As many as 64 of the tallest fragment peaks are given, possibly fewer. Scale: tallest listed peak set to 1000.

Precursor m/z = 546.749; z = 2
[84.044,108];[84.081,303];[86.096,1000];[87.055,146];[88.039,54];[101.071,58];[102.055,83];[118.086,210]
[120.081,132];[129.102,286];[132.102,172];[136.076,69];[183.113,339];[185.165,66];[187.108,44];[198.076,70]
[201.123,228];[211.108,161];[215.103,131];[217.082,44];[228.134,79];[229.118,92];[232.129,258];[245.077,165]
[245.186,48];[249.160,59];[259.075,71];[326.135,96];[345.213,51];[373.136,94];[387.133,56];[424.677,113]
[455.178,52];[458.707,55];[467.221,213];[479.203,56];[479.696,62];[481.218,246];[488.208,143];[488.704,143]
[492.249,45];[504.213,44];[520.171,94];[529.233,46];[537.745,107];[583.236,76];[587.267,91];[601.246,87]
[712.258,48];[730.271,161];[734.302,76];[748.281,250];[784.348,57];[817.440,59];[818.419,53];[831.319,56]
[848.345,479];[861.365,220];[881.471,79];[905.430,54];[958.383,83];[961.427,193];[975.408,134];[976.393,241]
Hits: {"EVDEQM[+15.9949]LNV": "confident, 99%"}
Mods: oxidation on M6; Elemental formula: C44H73N11O19S; Monoisotopic mass: 1091.4805 Da; Matched intensity: 50%; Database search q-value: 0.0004; Measured neutral mass: 1091.483 Da; Stretches of unproven order: E1-V2, D3-Q5
Peak labels:
immonium E-H2O	84.04
immonium L/I	86.10
immonium N	87.06
immonium D	88.04
immonium Q	101.07
a1	102.06
y1	118.09
a2	201.12
b2-H2O	211.11
y2-NH3	215.10
DE-CO internal	217.08
LN internal	228.13
b2	229.12
y2	232.13
DE internal	245.08
b3-H2O	326.14
y3	345.21
DEQ internal	373.14
b4-H2O	455.18
y4	492.25
DEQM[+15.9949] internal	520.17
p-H2O 2+	537.75
b5-H2O	583.24
b5	601.25
b6-H2O	730.27
b6	748.28
b7	861.37
b8-NH3	958.38
b8	975.41

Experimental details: The analysed material came from Homo sapiens. Keep in mind that nobody digested this sample with a protease before measuring it. Spectra were acquired by HCD fragmentation; the instrument was Orbitrap Fusion.